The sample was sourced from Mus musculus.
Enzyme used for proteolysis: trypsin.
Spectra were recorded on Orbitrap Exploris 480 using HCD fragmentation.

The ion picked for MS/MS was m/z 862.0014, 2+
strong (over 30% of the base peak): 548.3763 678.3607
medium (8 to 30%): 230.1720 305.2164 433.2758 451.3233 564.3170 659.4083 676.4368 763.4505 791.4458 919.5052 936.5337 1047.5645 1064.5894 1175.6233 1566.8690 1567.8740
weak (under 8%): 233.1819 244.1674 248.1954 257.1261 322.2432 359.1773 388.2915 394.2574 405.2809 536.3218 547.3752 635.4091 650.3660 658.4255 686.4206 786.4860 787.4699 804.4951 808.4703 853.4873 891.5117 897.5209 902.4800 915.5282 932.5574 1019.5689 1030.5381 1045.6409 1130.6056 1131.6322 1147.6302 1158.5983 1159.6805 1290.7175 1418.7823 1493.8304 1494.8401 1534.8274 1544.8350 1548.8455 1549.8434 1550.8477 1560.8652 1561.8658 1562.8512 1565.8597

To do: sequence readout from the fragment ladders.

The precursor has m/z 862.0014 and charge 2+, which gives a neutral mass of 1721.988 Da.

Starting from water plus a proton (19.018), the y series reads from the C-terminus:
y1 451.3233: +432.3055 = K(+304.21)
y2 548.3763: +97.0530 = P
y3 676.4368: +128.0605 = Q
y4 804.4951: +128.0583 = Q
y5 932.5574: +128.0623 = Q
y6 1045.6409: +113.0835 = L/I
y7 1159.6805: +114.0396 = N
y8 1290.7175: +131.0370 = M
Gap from the last y ion to MH+: 432.28 = Q with the terminal +304.21

Here is the b series, read from the N-terminus and starting from a proton (1.007):
b1 433.2758: +432.2685 = Q with the terminal +304.21
b2 564.3170: +131.0412 = M
b3 678.3607: +114.0437 = N
b4 791.4458: +113.0851 = L/I
b5 919.5052: +128.0594 = Q
b6 1047.5645: +128.0593 = Q
b7 1175.6233: +128.0588 = Q
Step from the last b ion to MH+ less water: 529.36 = tentatively K(+304.21) + P, order unknown

(+304.21)-QMNLQQQPK(+304.21), calculated mass 1721.974 Da, is the peptide that was matched. The mass differences alone cannot distinguish L from I.

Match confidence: very strong, 99%
What each peak is: 257.1261 QQ internal; 305.2164 intact tag; 359.1773 MNL internal; 405.2809 a(1); 433.2758 b(1); 451.3233 y(1); 536.3218 a(2); 548.3763 y(2); 564.3170 b(2); 650.3660 a(3); 658.4255 y(3)-H2O; 659.4083 y(3)-NH3; 676.4368 y(3); 678.3607 b(3); 763.4505 a(4); 786.4860 y(4)-H2O; 787.4699 y(4)-NH3; 791.4458 b(4); 804.4951 y(4); 853.4873 prec-NH3++; 891.5117 a(5); 902.4800 b(5)-NH3; 915.5282 y(5)-NH3; 919.5052 b(5); 932.5574 y(5); 1019.5689 a(6); 1030.5381 b(6)-NH3; 1045.6409 y(6); 1047.5645 b(6); 1147.6302 a(7); 1158.5983 b(7)-NH3; 1159.6805 y(7); 1175.6233 b(7); 1290.7175 y(8)